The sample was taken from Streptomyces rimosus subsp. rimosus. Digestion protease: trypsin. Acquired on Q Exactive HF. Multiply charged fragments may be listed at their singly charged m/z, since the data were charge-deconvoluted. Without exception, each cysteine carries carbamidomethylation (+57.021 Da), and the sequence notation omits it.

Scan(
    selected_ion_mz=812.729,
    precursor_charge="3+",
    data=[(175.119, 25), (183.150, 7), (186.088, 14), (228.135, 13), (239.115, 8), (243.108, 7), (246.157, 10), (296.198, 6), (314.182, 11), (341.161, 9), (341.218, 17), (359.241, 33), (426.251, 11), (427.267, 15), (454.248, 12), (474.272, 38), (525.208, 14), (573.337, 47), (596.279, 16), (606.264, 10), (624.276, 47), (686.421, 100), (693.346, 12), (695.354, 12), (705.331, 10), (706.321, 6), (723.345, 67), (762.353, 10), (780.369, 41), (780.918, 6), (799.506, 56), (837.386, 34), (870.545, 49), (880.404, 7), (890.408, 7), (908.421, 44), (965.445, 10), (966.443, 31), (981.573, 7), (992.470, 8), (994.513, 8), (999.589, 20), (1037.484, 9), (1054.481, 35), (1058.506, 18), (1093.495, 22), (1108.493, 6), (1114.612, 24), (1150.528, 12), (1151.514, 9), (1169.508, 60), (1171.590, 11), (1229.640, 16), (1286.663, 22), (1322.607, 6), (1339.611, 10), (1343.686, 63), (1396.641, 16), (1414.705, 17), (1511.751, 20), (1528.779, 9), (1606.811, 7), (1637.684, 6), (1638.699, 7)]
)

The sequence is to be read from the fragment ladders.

For the precursor at m/z 812.729 in charge state 3+, the neutral mass is 2435.165 Da.

y series, read from the C-terminus, starting from water plus a proton (19.018):
y1 175.119: +156.101 = R
y2 246.157: +71.038 = A
y3 359.241: +113.084 = L/I
y4 474.272: +115.031 = D
y5 573.337: +99.065 = V
y6 686.421: +113.084 = L/I
y7 799.506: +113.085 = L/I
y8 870.545: +71.039 = A
y9 999.589: +129.044 = E
y10 1114.612: +115.023 = D
y11 1229.640: +115.028 = D
y12 1286.663: +57.023 = G
y13 1343.686: +57.023 = G
y15 1528.779: +185.093 = tentatively A + N, or G + Q, order unknown
Spacing between the final y ion and MH+: 907.39 = an open gap

b series, N-terminal residue first, counted from a proton (1.007):
b2 239.115: +238.108 = tentatively H + T, order unknown
b? 525.208: +286.093 = an open gap
b? 624.276: +99.068 = V
b? 723.345: +99.069 = V
b? 780.369: +57.024 = G
b? 837.386: +57.017 = G
b? 908.421: +71.035 = A
b? 965.445: +57.024 = G
b? 1150.528: +185.083 = tentatively A + N, or G + Q, order unknown
b? 1637.684: +487.156 = an open gap

From b 965.445, y 1343.686 and the neutral mass: 128.05 = Q

These steps get as far as <gap 238.108><gap 286.093>VVGGAGQGGDDEALLVDLAR, leaving the gaps open. Each L may be isoleucine.

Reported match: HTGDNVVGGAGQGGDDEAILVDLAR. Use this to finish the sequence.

238.108 = HT (calculated 238.107)
286.093 = GDN (calculated 286.091)
Total: 2435.168 Da calculated, 2435.165 Da from the precursor.

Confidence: 99%
Marked peaks:
686.421 y6
723.345 b7
1343.686 y13
799.506 y7
870.545 y8
624.276 b6
573.337 y5
908.421 b10
780.369 b8
474.272 y4
837.386 b9
359.241 y3
175.119 y1
1114.612 y10
1286.663 y12
999.589 y9
1511.751 y15-NH3
596.279 a6
1229.640 y11
427.267 y8-NH3++
525.208 b5
186.088 int GQ
695.354 a7
1150.528 b13
246.157 y2
606.264 b6-H2O
965.445 b11
705.331 b7-H2O
762.353 b8-H2O
1528.779 y15
239.115 b2
890.408 b10-H2O
243.108 int GQG
1638.699 b18 isotope
981.573 y9-H2O
1637.684 b18
706.321 b7-NH3